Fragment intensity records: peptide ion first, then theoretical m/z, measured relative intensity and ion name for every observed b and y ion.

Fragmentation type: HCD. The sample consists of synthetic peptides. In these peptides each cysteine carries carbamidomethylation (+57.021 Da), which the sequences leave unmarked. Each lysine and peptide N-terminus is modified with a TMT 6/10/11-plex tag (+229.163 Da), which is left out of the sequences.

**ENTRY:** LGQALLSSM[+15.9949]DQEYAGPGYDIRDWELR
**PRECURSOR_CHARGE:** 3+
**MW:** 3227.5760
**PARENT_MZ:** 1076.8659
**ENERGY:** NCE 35
#mass	I	assignment
175.119	0.50	y1
288.203	0.86	y2
343.254	0.26	b1
400.276	0.13	b2
417.246	0.06	y3
437.730	0.03	y6++
494.272	1.00	y7++
528.334	0.31	b3
551.786	0.03	y8++
599.371	0.41	b4
603.325	0.76	y4
710.354	0.11	y11++
712.456	0.57	b5
718.352	0.14	y5
738.865	0.11	y12++
825.540	0.47	b6
855.915	0.19	y14++
912.572	0.24	b7
984.466	0.43	y16++
987.537	0.24	y7
999.604	0.10	b8
1102.564	0.03	y8
1146.639	0.01	b9
1261.666	0.07	b10
1419.702	0.03	y11
1443.672	0.03	y25++
1476.723	0.03	y12
1518.767	0.03	b12
//

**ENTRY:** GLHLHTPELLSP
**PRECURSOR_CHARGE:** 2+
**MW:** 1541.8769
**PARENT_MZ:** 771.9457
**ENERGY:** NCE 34
#mass	I	assignment
116.071	0.09	y1
203.103	0.14	y2
400.276	0.06	b2
444.766	0.50	b6++
493.293	0.04	b7++
537.335	0.27	b3
557.814	0.98	b8++
558.313	0.37	y5
614.356	1.00	b9++
650.419	0.34	b4
655.366	0.04	y6
670.898	0.43	b10++
714.414	0.38	b11++
787.478	0.44	b5
888.525	0.44	b6
1114.621	0.04	b8
1227.705	0.05	b9
1340.789	0.04	b10
//

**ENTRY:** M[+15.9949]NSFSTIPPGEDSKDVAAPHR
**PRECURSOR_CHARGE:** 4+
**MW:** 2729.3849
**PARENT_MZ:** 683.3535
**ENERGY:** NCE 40
#mass	I	assignment
175.119	0.72	y1
312.178	0.03	y2
377.206	0.03	b1
409.231	0.19	y3
480.268	0.10	y4
491.249	0.08	b2
536.616	0.15	y13+++
551.305	0.18	y5
568.967	0.18	y14+++
578.281	0.40	b3
605.349	0.40	y9++
640.344	0.08	y16+++
650.373	0.53	y6
662.862	0.14	y10++
669.355	0.04	y17+++
725.349	0.29	b4
727.383	0.11	y11++
747.388	0.05	y19+++
755.894	0.48	y12++
765.400	0.12	y7
804.421	1.00	y13++
812.381	0.17	b5
852.947	0.72	y14++
909.489	0.08	y15++
913.429	0.40	b6
1026.513	0.08	b7
1209.690	0.11	y9
//

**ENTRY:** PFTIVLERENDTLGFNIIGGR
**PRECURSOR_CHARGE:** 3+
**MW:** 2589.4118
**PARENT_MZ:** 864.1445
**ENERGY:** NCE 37
#mass	I	assignment
175.119	0.76	y1
232.140	0.06	y2
289.162	0.29	y3
402.246	0.21	y4
474.291	0.19	b2
515.330	0.16	y5
575.339	0.45	b3
593.363	0.11	b8++
629.373	0.15	y6
688.423	0.59	b4
714.906	0.12	b10++
772.420	0.71	b11++
776.441	0.16	y7
781.408	0.22	y14++
787.492	0.65	b5
822.943	0.14	b12++
833.463	0.46	y8
879.485	0.14	b13++
900.576	0.27	b6
902.471	0.06	y16++
907.996	0.43	b14++
946.547	0.25	y9
952.005	0.11	y17++
981.530	0.19	b15++
1008.547	0.09	y18++
1029.618	0.24	b7
1038.552	0.51	b16++
1047.595	1.00	y10
1059.071	0.09	y19++
1095.094	0.06	b17++
1132.605	0.10	y20++
1151.636	0.06	b18++
1162.621	0.14	y11
1208.657	0.22	b20++
1276.664	0.12	y12
1405.707	0.16	y13
//

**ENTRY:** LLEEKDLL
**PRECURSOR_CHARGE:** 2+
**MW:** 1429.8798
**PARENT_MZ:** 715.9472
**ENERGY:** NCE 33
#mass	I	assignment
245.186	0.01	y2
343.254	0.22	b1
456.338	0.10	b2
536.344	0.09	b5++
585.381	0.22	b3
593.858	1.00	b6++
650.400	0.31	b7++
714.424	0.07	b4
717.471	0.09	y4
846.513	0.06	y5
975.556	0.08	y6
1088.640	0.11	y7
//

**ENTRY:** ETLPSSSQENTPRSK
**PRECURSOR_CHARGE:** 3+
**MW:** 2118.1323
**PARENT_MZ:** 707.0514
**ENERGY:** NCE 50
#mass	I	assignment
358.734	0.05	y4++
359.213	0.97	b1
376.276	0.24	y1
460.260	1.00	b2
463.308	0.37	y2
466.280	0.03	y6++
573.345	0.81	b3
670.397	0.03	b4
716.462	0.12	y4
757.429	0.14	b5
773.905	0.03	y12++
817.509	0.03	y5
844.461	0.06	b6
931.552	0.06	y6
1059.552	0.01	b8
1060.595	0.02	y7
1188.595	0.03	b9
1302.637	0.01	b10
1362.718	0.03	y10
1449.750	0.02	y11
1546.802	0.05	y12
//